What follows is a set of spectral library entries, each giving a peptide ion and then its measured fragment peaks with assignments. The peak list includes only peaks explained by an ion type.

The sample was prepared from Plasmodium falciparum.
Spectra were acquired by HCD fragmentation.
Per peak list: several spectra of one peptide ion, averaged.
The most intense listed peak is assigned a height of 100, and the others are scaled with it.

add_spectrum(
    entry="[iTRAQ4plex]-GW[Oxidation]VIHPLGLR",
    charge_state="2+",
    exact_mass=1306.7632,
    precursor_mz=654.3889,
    productMz=np.array([110.071, 145.109, 183.148, 211.144, 268.165, 345.224, 376.209, 404.206, 458.307, 475.278, 503.273, 538.335, 555.361, 588.363, 616.358, 645.389, 692.420, 725.423, 753.414, 805.506, 904.573]),
    intensity=np.array([14, 27, 8, 4, 6, 8, 6, 41, 8, 36, 69, 13, 100, 11, 52, 18, 81, 6, 15, 57, 16]),
    annotation=["H immonium", "whole tag", "int. PL-28", "int. PL", "int. PLG", "y3", "a2", "b2", "y4", "a3", "b3", "y5-17", "y5", "a4", "b4", "prec-18^2", "y6", "a5", "b5", "y7", "y8"]
)
Assignment confidence: 0.99

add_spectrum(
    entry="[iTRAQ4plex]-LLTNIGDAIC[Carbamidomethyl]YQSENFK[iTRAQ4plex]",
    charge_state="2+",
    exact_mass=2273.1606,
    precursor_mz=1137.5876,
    productMz=np.array([136.076, 145.108, 215.140, 228.135, 230.200, 244.094, 258.194, 291.216, 329.182, 357.177, 371.278, 438.284, 454.316, 472.326, 535.302, 552.328, 558.375, 568.360, 586.370, 671.461, 681.370, 699.455, 756.475, 768.402, 871.503, 872.495, 896.463, 942.542, 1055.627, 1059.531, 1219.555, 1332.635, 1403.675, 1575.723]),
    intensity=np.array([26, 54, 8, 10, 17, 5, 41, 64, 6, 8, 23, 37, 28, 18, 8, 30, 14, 42, 100, 10, 13, 37, 11, 36, 25, 15, 13, 20, 5, 14, 20, 5, 12, 10]),
    annotation=["Y immonium", "whole tag", "int. LT", "int. NI", "a1", "int. EN", "b1", "y1", "int. LTN", "int. IGDA", "b2", "y2", "b3-18", "b3", "y3-17", "y3", "a4", "b4-18", "b4", "a5", "y4", "b5", "b6", "y5", "b7", "b7 13C", "y6", "b8", "b9", "y7", "y8", "y9", "y10", "y12"]
)
Assignment confidence: 0.99